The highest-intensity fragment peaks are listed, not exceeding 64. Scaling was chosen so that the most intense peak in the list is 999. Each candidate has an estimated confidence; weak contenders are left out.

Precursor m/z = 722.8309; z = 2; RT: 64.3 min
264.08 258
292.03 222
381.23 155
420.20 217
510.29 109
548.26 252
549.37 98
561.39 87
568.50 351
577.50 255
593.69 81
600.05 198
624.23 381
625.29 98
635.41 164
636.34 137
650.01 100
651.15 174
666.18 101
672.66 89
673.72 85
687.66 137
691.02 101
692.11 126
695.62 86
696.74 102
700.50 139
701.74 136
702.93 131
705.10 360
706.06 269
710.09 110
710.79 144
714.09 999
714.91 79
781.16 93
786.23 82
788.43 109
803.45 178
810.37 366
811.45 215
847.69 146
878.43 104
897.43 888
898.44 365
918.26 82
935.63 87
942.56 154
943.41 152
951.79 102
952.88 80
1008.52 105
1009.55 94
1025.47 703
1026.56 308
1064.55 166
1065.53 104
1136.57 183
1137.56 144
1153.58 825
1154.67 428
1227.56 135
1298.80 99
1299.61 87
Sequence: (cam)-SFQQSWNEYAK - moderate
Measured neutral mass: 1443.647 Da
Annotated peaks:
ion	m/z
a2	264.08
b2	292.03
y3	381.23
b3	420.20
y4	510.29
b4	548.26
b4 iso1	549.37
y9²⁺	577.50
y5	624.23
y5 iso1	625.29
b5	635.41
parent-H2O²⁺	714.09
b6-H2O	803.45
y6	810.37
y6 iso1	811.45
y7	897.43
y7 iso1	898.44
y8	1025.47
y8 iso1	1026.56
b8	1064.55
b8 iso1	1065.53
y9	1153.58
y9 iso1	1154.67
b9	1227.56

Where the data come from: The sample comes from Staphylococcus aureus subsp. aureus str. Newman. Conditions of this sample: strain: Newman; material: cells; medium: chemically defined medium without methionine; treatment: methionine addition after methionine deprivation; dose: 10 mM methionine; time: 60 min after methionine addition; method: Orbitrap Elite, label-free. Peptides were generated by digestion with trypsin. Ion dissociation was performed by CID. Fragment tolerance: 0.5 m/z.